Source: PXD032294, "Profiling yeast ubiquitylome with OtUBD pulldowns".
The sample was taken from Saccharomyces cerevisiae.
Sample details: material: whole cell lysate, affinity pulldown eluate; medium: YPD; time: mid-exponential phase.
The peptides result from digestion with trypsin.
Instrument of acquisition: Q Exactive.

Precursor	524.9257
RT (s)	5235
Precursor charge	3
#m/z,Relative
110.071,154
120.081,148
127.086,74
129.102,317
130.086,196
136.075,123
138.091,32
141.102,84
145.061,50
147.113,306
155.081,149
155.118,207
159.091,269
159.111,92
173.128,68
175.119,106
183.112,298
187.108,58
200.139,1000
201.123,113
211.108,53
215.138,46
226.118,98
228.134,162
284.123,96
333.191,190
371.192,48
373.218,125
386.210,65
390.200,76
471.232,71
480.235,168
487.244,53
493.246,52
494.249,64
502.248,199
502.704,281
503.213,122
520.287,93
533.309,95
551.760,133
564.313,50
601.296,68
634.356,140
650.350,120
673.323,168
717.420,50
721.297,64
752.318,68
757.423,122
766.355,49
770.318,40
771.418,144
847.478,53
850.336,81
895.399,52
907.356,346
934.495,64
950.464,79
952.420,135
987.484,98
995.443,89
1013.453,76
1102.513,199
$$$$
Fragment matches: a(2) (200.139) | y(1)-H2O (129.102) | y(1) (147.113) | int SL-H2O (183.112) | immonium W (159.091) | y(9) (1102.513) | y(1)-NH3 (130.086) | y(2) (333.191) | b(7) (673.323) | b(2) (228.134) | immonium H (110.071) | y(6) (771.418) | y(5) (634.356) | y(9)++ (551.760) | int SL (201.123) | y(8) (987.484) | y(4) (533.309) | int SV-CO (159.111) | int SL-CO (173.128) | y(10)++ (601.296) | y(6)++ (386.210) | y(8)++ (494.249) | int SV (187.108) | b(2)-NH3 (211.108) | int GS (145.061)
Match: NLGSVDSEHTSLWK (confidence 99%)
Mods: none | Elemental formula: C68H105N19O24 | Theoretical neutral mass: 1571.7580 Da | Source protein: Cullin-3 (CUL3, P53202) | Residues: 165-178 | Organism: Saccharomyces cerevisiae | Measured neutral mass: 1571.755 Da